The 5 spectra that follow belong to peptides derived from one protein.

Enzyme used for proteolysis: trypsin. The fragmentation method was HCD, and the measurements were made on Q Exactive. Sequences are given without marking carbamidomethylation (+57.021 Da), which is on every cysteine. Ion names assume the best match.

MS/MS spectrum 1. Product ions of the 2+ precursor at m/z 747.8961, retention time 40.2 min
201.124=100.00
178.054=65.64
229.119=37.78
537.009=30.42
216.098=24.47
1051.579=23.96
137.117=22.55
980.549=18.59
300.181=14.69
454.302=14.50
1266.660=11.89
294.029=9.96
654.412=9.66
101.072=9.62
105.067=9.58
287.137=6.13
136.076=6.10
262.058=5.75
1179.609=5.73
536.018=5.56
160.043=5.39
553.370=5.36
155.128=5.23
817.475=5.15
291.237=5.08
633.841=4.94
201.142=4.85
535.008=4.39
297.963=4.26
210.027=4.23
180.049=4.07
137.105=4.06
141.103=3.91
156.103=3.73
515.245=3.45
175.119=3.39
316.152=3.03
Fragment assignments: [(155.128, "y1+"), (291.237, "y2+"), (454.302, "y3+"), (553.370, "y4+"), (654.412, "y5+"), (817.475, "y6+"), (980.549, "y7+"), (1051.579, "y8+"), (1266.660, "y10+"), (633.841, "y10++"), (229.119, "b2+"), (316.152, "b3+"), (515.245, "b5+"), (137.117, "y1-H2O+"), (201.124, "a2+"), (216.098, "int(SQ)"), (287.137, "int(SQA)"), (300.181, "int(YK[+8.0142])"), (101.072, "immonium Q"), (136.076, "immonium Y")]
Potential peptides:
- DISQAYYTVYK[+8.0142]K[+8.0142] (confident)

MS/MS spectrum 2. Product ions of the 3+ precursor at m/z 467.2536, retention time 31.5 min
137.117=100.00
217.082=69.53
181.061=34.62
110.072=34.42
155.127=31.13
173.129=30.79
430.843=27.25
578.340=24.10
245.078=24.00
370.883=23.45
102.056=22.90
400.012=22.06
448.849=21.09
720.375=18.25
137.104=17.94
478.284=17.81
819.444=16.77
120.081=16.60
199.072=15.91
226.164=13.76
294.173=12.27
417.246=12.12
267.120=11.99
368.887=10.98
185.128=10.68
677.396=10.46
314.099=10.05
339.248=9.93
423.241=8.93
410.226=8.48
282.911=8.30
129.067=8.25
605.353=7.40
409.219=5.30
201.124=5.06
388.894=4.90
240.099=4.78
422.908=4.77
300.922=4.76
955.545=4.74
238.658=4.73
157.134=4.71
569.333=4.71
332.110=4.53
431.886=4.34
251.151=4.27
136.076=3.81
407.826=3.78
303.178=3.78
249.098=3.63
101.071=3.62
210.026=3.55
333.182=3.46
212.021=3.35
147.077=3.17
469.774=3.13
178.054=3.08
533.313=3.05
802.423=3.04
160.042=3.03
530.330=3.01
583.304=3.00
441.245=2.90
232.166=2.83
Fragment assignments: [(155.127, "y1+"), (226.164, "y2+"), (339.248, "y3+"), (238.658, "y4++"), (605.353, "y5+"), (303.178, "y5++"), (720.375, "y6+"), (819.444, "y7+"), (410.226, "y7++"), (955.545, "y8+"), (478.284, "y8++"), (578.340, "y10++"), (245.078, "b2+"), (332.110, "b3+"), (137.117, "y1-H2O+"), (294.173, "y5-H2O++"), (802.423, "y7-NH3+"), (469.774, "y8-NH3++"), (569.333, "y10-H2O++"), (314.099, "b3-H2O+"), (217.082, "a2+"), (102.056, "immonium E"), (110.072, "immonium H")]
Potential peptides:
- DESLK[+8.0142]VDEHLAK[+8.0142] (confident)

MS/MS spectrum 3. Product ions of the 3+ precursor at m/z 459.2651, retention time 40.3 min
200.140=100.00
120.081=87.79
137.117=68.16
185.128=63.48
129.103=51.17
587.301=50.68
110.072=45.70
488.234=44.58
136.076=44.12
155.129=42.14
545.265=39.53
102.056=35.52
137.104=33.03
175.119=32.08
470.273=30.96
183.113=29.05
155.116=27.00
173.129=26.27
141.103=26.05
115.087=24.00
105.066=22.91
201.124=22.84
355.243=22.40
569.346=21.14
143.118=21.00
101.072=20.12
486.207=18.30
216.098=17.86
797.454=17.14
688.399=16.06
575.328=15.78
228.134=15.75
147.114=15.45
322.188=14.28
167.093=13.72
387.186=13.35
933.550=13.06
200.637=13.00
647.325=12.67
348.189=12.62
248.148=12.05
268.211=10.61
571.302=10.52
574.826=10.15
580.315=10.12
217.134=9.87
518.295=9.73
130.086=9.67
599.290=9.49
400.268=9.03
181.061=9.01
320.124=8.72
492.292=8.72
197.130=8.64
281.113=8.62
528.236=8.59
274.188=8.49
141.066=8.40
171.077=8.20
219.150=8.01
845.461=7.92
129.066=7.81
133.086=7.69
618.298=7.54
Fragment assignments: [(155.129, "y1+"), (268.211, "y2+"), (355.243, "y3+"), (470.273, "y4+"), (569.346, "y5+"), (797.454, "y7+"), (933.550, "y8+"), (574.826, "y10++"), (228.134, "b2+"), (137.117, "y1-H2O+"), (200.140, "a2+"), (101.072, "immonium Q")]
Potential peptides:
- NISQK[+8.0142]DIVDSIK[+8.0142] (confident)

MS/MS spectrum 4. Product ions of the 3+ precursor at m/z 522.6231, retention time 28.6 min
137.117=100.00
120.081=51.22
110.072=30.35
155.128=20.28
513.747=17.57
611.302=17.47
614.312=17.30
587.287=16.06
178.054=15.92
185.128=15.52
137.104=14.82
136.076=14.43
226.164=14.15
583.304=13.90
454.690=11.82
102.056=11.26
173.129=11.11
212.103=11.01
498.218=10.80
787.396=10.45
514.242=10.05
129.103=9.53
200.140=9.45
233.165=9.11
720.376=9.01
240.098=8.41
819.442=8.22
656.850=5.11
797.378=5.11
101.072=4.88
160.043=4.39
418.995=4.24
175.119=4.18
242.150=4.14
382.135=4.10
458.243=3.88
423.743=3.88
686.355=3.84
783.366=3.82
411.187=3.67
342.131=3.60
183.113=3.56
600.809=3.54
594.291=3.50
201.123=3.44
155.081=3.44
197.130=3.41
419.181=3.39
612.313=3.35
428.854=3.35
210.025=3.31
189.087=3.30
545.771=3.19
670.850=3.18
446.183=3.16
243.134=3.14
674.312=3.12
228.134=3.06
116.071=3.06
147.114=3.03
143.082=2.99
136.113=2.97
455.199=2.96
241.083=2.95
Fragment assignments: [(155.128, "y1+"), (226.164, "y2+"), (720.376, "y6+"), (819.442, "y7+"), (411.187, "b3+"), (498.218, "b4+"), (611.302, "b5+"), (423.743, "b7++"), (614.312, "b10++"), (670.850, "b11++"), (137.117, "y1-H2O+"), (583.304, "a5+"), (382.135, "int(DEH)"), (102.056, "immonium E"), (110.072, "immonium H")]
Potential peptides:
- R[+10.0083]DESLK[+8.0142]VDEHLAK[+8.0142] (confident)

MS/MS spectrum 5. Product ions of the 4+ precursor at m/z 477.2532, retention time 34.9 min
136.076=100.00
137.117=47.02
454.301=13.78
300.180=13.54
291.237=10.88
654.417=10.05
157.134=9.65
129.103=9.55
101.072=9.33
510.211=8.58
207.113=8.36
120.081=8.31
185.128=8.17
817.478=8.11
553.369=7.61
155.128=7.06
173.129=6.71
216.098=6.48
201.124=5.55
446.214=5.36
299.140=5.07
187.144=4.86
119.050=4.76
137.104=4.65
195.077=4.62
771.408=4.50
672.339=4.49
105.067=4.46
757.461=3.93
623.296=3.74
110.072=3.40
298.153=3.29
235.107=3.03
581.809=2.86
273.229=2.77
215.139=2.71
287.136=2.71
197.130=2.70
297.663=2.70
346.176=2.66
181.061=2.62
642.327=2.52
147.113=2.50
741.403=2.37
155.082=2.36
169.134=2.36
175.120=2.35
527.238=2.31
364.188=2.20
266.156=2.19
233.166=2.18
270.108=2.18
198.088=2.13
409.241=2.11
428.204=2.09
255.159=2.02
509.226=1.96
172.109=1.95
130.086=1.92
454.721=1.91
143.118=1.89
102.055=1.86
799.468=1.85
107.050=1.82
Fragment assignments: [(155.128, "y1+"), (291.237, "y2+"), (454.301, "y3+"), (553.369, "y4+"), (185.128, "y4+++"), (654.417, "y5+"), (817.478, "y6+"), (409.241, "y6++"), (527.238, "b4+"), (137.117, "y1-H2O+"), (799.468, "y6-H2O+"), (581.809, "y9-NH3++"), (509.226, "b4-H2O+"), (510.211, "b4-NH3+"), (623.296, "b5-NH3+"), (454.721, "b8-H2O++"), (101.072, "a1+"), (173.129, "int(IS-CO)"), (198.088, "int(SQ-H2O)"), (201.124, "int(IS)"), (207.113, "int(AY-CO)"), (216.098, "int(SQ)"), (235.107, "int(AY)"), (287.136, "int(SQA)"), (300.180, "int(YK[+8.0142])"), (346.176, "int(YTV-H2O)"), (364.188, "int(YTV)"), (136.076, "immonium Y")]
Potential peptides:
- QM[+15.9949]K[+8.0142]DISQAYYTVYK[+8.0142]K[+8.0142] (confident)

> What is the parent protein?
Annexin A3 (ANXA3, P12429, Homo sapiens).

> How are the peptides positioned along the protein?
QMKDISQAYYTVYKK (124-138), DISQAYYTVYKK (127-138), RDESLKVDEHLAK (164-176), DESLKVDEHLAK (165-176), NISQKDIVDSIK (218-229).

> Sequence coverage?
They account for 40 of the protein's 323 residues (12%).